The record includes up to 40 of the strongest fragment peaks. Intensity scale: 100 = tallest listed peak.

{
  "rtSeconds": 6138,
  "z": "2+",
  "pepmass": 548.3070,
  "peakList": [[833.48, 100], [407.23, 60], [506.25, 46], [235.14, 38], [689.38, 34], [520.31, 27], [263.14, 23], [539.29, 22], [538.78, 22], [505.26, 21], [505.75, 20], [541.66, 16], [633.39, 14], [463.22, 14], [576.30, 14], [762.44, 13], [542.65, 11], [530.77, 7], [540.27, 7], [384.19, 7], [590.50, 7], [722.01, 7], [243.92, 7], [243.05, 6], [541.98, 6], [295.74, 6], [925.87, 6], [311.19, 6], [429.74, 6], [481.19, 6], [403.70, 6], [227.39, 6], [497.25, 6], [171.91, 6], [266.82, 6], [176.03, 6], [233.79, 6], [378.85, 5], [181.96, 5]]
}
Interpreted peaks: y_3 +PKY = 407.23; y_4 +L = 520.31; y_5 +I = 633.39; y_6 +E = 762.44; y_7 +A = 833.48; b_2 +YV = 263.14; b_4 +AE = 463.22; b_5 +I = 576.30; b_6 +L = 689.38; a_2 = 235.14; p-H2O^2 = 539.29
Rank 1: YVAEILPKY (almost certain, 99%)
Modified residues: none | Monoisotopic mass: 1094.6012 Da | Cleavages seen: 5 of 8 | Source protein: NADH dehydrogenase [ubiquinone] iron-sulfur protein 3, mitochondrial (NDUFS3, O75489) | Protein positions: 64-72 | Taxon: Homo sapiens | Neutral mass: 1094.599 Da

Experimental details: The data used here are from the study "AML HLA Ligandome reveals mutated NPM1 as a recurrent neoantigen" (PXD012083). Sample organism: Homo sapiens. Recorded for this sample: material: peripheral blood mononuclear cells; clinical group: acute myeloid leukemia; extract: HLA-bound peptides (immunoprecipitation). No protease step here; the peptides were measured undigested. Ion dissociation was performed by CID.